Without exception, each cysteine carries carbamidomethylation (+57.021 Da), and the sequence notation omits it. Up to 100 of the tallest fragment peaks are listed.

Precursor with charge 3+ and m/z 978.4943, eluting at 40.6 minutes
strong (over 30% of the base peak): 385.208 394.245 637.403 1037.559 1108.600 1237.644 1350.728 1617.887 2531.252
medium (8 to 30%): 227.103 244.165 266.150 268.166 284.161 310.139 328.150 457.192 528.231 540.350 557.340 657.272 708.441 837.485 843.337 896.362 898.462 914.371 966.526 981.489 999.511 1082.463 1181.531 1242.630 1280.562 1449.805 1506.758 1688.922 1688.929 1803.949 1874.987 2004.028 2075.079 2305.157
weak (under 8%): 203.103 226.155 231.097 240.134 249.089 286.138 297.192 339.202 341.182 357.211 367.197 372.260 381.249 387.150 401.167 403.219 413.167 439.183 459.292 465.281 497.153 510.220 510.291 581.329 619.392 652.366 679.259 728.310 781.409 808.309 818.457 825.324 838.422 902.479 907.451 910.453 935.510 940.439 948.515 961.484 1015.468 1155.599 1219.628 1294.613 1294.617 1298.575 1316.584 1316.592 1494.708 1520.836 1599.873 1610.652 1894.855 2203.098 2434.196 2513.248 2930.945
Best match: VTTTPETEAEADAPAVLEAAEEAPPAKPK, probability 99%
Modified residues: none | Calculated mass: 2932.4553 Da | Share of listed intensity explained: 72% | Backbone bonds with an ion: 22 of 28 | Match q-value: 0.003 | Protein match: Plastid ribosomal protein L19 (LOC112275988, A0A2K1II77)
Matched peaks:
203.103	int(TT)
226.155	y2-H2O
227.103	int(PE)
231.097	int(ET)
240.134	int(APA)
244.165	y2
266.150	int(APP)
268.166	int(PAV)
284.161	b3-H2O
297.192	int(PAK)
310.139	int(TPE-H2O)
328.150	int(TPE)
339.202	int(APAV)
372.260	y3
381.249	int(PAVL)
385.208	b4-H2O
387.150	int(AEAD)
394.245	int(PPAK)
401.167	int(EAEA)
403.219	b4
457.192	int(PETE)
510.291	int(PAVLE)
528.231	int(PETEA)
540.350	y5
581.329	int(PAVLEA)
637.403	y6
657.272	int(PETEAE)
708.441	y7
837.485	y8
902.479	y18++
948.515	y9-H2O
966.526	y9
1037.559	y10
1108.600	y11
1219.628	y12-H2O
1237.644	y12
1298.575	b13-H2O
1316.584	b13
1350.728	y13
1449.805	y14
1520.836	y15
1599.873	y16-H2O
1617.887	y16
1688.922	y17
1803.949	y18
1874.987	y19
2004.028	y20
2075.079	y21
2305.157	y23
2434.196	y24
2513.248	y25-H2O
2531.252	y25

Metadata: Protonema extracts; anti-GFP (GFP-Trap) immunoprecipitation of Citrine-tagged AARE; SDS-PAGE band excision or on-bead trypsin digestion, C18 StageTips; nanoLC-MS/MS on Orbitrap Q Exactive Plus; Mascot and MaxQuant label-free quantification. Sample details: organism: Physcomitrella patens. The protease here was trypsin.